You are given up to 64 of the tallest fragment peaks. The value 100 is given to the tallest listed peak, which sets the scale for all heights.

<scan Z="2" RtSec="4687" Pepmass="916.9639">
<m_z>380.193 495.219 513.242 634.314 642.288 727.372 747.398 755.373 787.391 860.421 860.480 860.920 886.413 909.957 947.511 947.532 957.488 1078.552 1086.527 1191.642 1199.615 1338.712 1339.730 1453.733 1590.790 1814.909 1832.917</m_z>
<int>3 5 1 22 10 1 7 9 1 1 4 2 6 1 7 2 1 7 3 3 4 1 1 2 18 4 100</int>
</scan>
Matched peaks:
  1832.917 precursor
  634.314 y(6)
  1590.790 y(14)
  642.288 b(5)
  755.373 b(6)
  747.398 y(7)
  1078.552 y(10)
  947.511 y(9)
  886.413 b(7)
  495.219 b(4)
  860.480 y(8)
  1199.615 b(10)
  380.193 b(3)
  1086.527 b(9)
  1191.642 y(11)
  1453.733 y(13)
  860.920 y(15)^2+ M+1
  513.242 HDFL internal
  787.391 y(14)-17^2+
  727.372 y(13)^2+
  860.421 y(15)^2+
  1338.712 y(12)
Top hit: IEHDFLMSLLPSSSTR, probability 0.99
PTMs: none; Formula: C80H129N21O26S; Monoisotopic mass: 1831.9138 Da; Explained intensity: 96%; Cleavages seen: 10 of 15; Residues whose order the peaks leave open: P11-R16

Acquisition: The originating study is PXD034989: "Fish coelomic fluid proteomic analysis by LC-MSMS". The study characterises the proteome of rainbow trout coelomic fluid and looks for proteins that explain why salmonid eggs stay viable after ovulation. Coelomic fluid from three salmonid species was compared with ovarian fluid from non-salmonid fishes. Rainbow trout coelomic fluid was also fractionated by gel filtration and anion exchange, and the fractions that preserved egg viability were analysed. The protease here was trypsin. Tandem mass spectra were obtained on timsTOF Pro.